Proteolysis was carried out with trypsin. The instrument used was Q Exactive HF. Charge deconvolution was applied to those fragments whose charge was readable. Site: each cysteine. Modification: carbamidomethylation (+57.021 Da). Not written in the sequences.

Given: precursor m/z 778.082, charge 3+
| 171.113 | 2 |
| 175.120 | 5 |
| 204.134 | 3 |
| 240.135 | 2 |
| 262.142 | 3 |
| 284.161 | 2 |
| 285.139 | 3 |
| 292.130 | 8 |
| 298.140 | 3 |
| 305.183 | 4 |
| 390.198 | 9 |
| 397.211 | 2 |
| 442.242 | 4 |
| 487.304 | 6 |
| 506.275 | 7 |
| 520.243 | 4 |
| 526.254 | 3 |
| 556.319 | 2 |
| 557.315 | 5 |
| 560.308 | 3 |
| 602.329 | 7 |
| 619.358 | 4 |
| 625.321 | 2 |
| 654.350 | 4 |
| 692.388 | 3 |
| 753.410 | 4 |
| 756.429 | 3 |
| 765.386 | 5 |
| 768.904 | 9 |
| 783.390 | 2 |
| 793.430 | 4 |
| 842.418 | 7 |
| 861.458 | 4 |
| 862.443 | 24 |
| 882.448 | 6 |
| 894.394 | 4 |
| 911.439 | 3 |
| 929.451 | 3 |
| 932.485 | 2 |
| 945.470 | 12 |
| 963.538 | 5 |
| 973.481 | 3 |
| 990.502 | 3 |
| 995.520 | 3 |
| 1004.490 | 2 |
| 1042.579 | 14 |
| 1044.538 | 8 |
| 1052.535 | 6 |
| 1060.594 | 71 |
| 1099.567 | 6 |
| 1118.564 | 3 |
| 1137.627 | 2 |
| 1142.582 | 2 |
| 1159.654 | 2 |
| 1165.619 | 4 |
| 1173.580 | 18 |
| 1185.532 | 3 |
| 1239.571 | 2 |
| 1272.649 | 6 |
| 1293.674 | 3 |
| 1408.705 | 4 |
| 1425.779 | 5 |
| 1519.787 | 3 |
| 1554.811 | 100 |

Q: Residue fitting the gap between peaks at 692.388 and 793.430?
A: A difference of 101.042 is observed; it matches threonine (T), residue mass 101.048.

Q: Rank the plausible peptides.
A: SGFVEKPEAVEVPGLTHLHTGK 0.99

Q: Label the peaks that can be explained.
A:
1060.594  y(10)
1173.580  b(11)
1042.579  y(10)-H2O
945.470  b(9)
1044.538  b(10)
292.130  b(3)
506.275  int. PGLTH
1272.649  b(12)
963.538  y(9)
619.358  int. PGLTHL
442.242  y(4)
1408.705  b(14)-H2O
793.430  y(7)
520.243  b(5)
305.183  y(3)
526.254  int. PEAVE
692.388  y(6)
298.140  int. PEA
204.134  y(2)
1159.654  y(11)
625.321  int. PEAVEV
397.211  int. PEAV